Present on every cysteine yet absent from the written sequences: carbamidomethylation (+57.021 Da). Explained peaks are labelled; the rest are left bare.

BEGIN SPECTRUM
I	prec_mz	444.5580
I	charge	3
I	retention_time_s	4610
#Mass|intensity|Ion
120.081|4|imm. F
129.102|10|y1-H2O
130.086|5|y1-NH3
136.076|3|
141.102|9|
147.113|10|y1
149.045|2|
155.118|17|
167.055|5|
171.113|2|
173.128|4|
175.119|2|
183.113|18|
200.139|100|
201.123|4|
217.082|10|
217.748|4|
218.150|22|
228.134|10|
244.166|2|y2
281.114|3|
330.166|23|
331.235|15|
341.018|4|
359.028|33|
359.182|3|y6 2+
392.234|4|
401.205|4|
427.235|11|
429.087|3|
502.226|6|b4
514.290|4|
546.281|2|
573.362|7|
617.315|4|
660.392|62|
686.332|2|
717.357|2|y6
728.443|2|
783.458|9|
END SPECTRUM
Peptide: SREELPDNFPK
Probability: 0.90
Modifications: none | Theoretical neutral mass: 1330.6517 Da | Error: +0.3 ppm | Matched intensity: 10% | Bond coverage: 4 of 10 | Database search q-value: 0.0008 | Observed mass: 1330.652 Da

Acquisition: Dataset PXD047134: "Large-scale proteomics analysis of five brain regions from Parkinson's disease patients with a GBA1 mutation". Source organism: Homo sapiens. Recorded for this sample: material: brain tissue; clinical group: control. The digesting enzyme was trypsin. Precursors were fragmented using HCD; instrument: Q Exactive HF.